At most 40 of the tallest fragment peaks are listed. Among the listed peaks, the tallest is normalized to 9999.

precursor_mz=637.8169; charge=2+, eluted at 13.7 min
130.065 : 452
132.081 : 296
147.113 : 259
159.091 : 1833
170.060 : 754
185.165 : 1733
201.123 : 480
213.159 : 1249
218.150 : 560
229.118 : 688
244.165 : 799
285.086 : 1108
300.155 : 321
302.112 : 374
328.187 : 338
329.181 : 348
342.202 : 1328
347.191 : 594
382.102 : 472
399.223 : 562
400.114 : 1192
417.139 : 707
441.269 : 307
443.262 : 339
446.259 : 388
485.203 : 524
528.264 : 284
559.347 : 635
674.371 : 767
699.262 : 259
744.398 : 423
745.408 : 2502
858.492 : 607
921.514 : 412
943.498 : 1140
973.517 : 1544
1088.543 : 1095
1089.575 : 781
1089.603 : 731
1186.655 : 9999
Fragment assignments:
m/z 745.408: y7
m/z 159.091: Imm-W
m/z 973.517: y9
m/z 1088.543: y10
m/z 674.371: y6
m/z 417.139: b3
m/z 559.347: y5
m/z 858.492: y8
m/z 347.191: y3
m/z 399.223: ADLV internal
m/z 218.150: y2
m/z 201.123: y2-NH3
m/z 446.259: y4
m/z 302.112: b2
m/z 329.181: y3-H2O
m/z 328.187: DLV internal
m/z 300.155: DIA internal
m/z 147.113: y1
Proposed peptides:
1. WDDIADLVEAK (confidence 0.99)
Intensity explained: 36%
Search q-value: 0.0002
Observed mass: 1273.619 Da
Residues whose order the peaks leave open: none
Apparently also in the isolation window: IVEVLGIPPAHILDQAPK (3+, m/z 637.38): b2 213.159, y2 244.165, b3 342.202, b4 441.269, y4 443.262, y8 921.514, y10 1089.603, y11 1186.655

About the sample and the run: For digestion, trypsin was used. Mass spectrometer: Orbitrap Fusion Lumos.